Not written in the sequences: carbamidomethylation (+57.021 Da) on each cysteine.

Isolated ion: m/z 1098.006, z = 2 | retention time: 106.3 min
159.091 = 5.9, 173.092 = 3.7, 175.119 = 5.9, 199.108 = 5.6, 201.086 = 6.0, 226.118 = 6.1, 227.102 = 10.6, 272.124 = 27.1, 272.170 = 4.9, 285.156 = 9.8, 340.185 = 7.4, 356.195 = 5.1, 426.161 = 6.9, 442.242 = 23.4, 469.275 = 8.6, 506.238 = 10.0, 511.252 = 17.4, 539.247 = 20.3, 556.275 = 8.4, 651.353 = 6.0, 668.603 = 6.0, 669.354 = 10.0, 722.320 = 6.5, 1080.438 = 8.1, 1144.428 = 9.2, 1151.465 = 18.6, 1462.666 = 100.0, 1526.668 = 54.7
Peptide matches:
  EAALGNIPTIAFCDTDSPM(ox)R	90%
Modifications: oxidation on M19; Molecular formula: C92H147N25O33S2
Peaks accounted for: 173.09: a2; 175.12: y1; 199.11: internal PT; 201.09: b2; 272.12: b3; 285.16: internal LGN; 356.20: internal ALGN; 442.24: y4-CH4SO; 506.24: y4; 539.25: b6-NH3; 556.28: b6; 651.35: b7-H2O; 669.35: b7; 722.32: y6; 1080.44: y9-CH4SO; 1144.43: y9; 1462.67: y13-CH4SO; 1526.67: y13

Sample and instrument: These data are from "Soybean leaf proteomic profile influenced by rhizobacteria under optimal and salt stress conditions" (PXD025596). Biological source: Glycine max. Recorded for this sample: material: leaf; setting: growth chamber, vermiculite; time: 28 days after planting. Protein digestion was performed with trypsin. Spectra were acquired on Q Exactive HF.